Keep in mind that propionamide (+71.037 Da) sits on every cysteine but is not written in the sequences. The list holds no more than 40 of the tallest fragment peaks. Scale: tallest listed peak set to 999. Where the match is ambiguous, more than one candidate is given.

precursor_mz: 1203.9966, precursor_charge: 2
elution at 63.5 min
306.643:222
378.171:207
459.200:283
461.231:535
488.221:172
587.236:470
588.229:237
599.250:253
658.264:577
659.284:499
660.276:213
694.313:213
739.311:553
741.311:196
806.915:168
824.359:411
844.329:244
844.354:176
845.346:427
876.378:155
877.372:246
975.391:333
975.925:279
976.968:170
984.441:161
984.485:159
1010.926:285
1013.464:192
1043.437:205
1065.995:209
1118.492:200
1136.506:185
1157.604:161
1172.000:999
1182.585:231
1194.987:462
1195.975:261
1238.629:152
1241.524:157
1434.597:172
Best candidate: DAAEAEAWMGEQELHMM[Oxidation]GQEK
Match confidence: low, 50%
Other possibilities: DAAEAEAWMGEQELHM[Oxidation]MGQEK, low, 40%
Localization is not certain.
Protein match: Spectrin beta chain, non-erythrocytic 2 (SPTBN2, O15020); Residues: 1596-1616; Organism: Homo sapiens; Observed mass: 2405.979 Da
Fragment assignments (top candidate):
parent-CH4SO++: 1172.000
b7+: 658.264
y6+: 739.311
y4+: 461.231
b6+: 587.236
parent-H2O++: 1194.987
b9+: 975.391
y17++: 1010.926
y9+: 1118.492
b8+: 844.354
y7+: 876.378

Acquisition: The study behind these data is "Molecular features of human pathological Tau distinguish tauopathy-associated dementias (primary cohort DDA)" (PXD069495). Sample from Homo sapiens. Sample conditions: material: cerebral cortex; clinical group: chronic traumatic encephalopathy; extract: sarkosyl-insoluble fraction. Digestion protease: trypsin. Analysis was carried out on timsTOF Pro.